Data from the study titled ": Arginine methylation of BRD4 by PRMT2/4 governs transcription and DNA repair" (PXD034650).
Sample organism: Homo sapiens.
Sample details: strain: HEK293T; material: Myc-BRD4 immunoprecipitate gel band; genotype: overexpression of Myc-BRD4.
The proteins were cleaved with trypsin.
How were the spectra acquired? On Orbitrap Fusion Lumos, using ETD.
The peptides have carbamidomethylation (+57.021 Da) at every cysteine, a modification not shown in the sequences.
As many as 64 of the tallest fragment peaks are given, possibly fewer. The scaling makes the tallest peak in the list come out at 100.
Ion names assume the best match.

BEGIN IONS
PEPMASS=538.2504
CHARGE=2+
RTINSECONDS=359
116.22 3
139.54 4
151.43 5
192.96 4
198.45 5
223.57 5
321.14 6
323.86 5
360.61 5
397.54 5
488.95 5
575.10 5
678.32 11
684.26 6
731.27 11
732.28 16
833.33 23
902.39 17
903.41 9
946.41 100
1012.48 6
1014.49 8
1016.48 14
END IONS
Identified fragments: 678.32 [z(6)]; 731.27 [c(6)-H]; 732.28 [c(6)]; 833.33 [c(7)]; 946.41 [c(8)]
Peptide: HPM(ox)DMSTIK
Probability correct: 0.95
PTMs: oxidation on M3
Chemical formula: C44H74N12O15S2
Calculated mass: 1074.4838 Da
Share of listed intensity explained: 58%
Source protein: Bromodomain-containing protein 4 (BRD4, O60885)
Residues: 396-404
Taxon: Homo sapiens
Observed mass: 1074.486 Da
Order not fixed by the main ion series: H1-M3, D4-S6